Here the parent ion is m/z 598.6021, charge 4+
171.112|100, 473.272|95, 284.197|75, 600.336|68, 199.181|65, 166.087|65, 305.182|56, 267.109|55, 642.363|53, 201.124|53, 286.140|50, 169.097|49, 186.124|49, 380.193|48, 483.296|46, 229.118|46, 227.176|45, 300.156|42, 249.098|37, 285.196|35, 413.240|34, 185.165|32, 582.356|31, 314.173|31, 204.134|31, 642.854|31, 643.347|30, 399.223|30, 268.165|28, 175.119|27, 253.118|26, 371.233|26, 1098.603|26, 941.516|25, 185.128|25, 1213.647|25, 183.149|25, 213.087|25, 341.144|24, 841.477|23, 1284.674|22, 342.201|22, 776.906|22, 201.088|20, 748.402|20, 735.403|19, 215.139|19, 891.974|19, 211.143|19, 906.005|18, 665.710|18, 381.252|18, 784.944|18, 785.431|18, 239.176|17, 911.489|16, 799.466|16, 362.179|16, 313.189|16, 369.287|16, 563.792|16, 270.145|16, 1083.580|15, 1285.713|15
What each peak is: 600.336 (y5); 799.466 (y7); 1098.603 (y10); 642.363 (y12^2); 735.403 (y13^2); 784.944 (y14^2); 841.477 (y15^2); 906.005 (y16^2); 941.516 (y17^2); 665.710 (y18^3); 171.112 (b2); 284.197 (b3); 371.233 (y3-17); 911.489 (y8-17); 300.156 (internal GLE); 314.173 (internal LAE); 341.144 (internal PDQ); 342.201 (internal EIV); 413.240 (internal AEIV)
Top candidate: LGLILAEIVK(cm)ANGLEAKPDQIK
Probability: 0.70
Observed mass: 2390.379 Da

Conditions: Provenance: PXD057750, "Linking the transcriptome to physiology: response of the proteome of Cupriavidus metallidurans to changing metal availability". The material is from Cupriavidus metallidurans CH34. Recorded for this sample: medium: Tris-buffered mineral salt medium with sodium gluconate. Digestion: trypsin. Instrument: Orbitrap Exploris 480, HCD.